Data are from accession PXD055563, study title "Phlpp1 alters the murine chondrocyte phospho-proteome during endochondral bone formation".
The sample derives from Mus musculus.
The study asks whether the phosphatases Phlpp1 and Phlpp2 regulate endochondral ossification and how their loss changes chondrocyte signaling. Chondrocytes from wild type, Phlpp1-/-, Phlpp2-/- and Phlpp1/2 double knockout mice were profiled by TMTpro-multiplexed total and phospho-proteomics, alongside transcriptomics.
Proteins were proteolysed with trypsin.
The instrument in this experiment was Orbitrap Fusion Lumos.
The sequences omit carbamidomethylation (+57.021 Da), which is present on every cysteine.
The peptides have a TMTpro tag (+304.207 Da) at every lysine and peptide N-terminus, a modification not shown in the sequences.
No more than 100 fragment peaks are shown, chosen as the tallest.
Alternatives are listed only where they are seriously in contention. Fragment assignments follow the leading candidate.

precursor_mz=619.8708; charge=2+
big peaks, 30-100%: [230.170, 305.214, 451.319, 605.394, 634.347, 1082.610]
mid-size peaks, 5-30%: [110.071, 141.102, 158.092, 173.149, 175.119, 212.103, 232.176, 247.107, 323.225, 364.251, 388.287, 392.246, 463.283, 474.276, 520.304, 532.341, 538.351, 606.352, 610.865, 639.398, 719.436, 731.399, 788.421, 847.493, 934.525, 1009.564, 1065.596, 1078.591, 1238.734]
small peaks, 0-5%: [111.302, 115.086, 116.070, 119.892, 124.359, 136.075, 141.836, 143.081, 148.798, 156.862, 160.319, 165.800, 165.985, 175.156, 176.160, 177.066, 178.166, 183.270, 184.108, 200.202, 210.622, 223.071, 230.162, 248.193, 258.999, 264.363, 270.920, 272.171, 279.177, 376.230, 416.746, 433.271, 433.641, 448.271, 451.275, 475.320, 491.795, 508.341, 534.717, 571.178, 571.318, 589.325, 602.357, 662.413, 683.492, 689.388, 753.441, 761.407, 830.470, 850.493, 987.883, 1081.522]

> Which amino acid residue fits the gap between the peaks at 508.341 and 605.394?
The interval measures 97.053 and matches proline (P), residue mass 97.053.

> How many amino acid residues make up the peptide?
7 amino acid residues.

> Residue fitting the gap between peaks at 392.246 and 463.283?
The gap comes to 71.037. The residue that fits is alanine (A), residue mass 71.037.

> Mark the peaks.
cleaved tag 305.214
a1 364.251
b1 392.246
y1 451.319
b2 463.283
y2 508.341
b3 520.304
y3 605.394
a4 606.352
p-18^2 610.865
b4 634.347
y4 719.436
b5 731.399
b6 788.421
y6-17 830.470
y6 847.493
p 1238.734

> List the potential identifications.
1) SAGNPGK, probability 98%

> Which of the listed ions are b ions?
b1, b2, b3, b4, b5 and b6.

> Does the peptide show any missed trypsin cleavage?
Zero.